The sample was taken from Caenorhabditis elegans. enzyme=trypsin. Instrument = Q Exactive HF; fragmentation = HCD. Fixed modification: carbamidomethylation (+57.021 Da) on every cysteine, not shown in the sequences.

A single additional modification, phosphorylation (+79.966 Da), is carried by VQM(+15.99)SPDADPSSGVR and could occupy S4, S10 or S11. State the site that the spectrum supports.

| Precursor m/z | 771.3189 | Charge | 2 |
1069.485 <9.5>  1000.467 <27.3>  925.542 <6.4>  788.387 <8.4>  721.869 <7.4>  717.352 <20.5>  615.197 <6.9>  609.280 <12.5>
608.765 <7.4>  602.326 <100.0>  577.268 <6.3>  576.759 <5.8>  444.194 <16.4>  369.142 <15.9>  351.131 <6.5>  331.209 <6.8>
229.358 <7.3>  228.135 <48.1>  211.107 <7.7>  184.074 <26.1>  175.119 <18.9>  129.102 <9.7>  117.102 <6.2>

Modification site S4, peptide VQM(+15.99)S(+79.97)PDADPSSGVR. Localization to S4 is in line with y6 at 602.326, y7 at 717.352 and y10 at 1000.467; localization to S10 is not. ion(s): y6 at 602.326, y7 at 717.352 and y10 at 1000.467 | fits: S4 | does not fit: S11.

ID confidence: 99%
Peaks accounted for: 175.119 y1 | 331.209 y3 | 602.326 y6 | 717.352 y7 | 788.387 y8 | 1000.467 y10 | 228.135 b2 | 1069.485 y11-H3PO4 | 608.765 y12-H3PO4 2+ | 211.107 b2-NH3 | 444.194 b4-H3PO4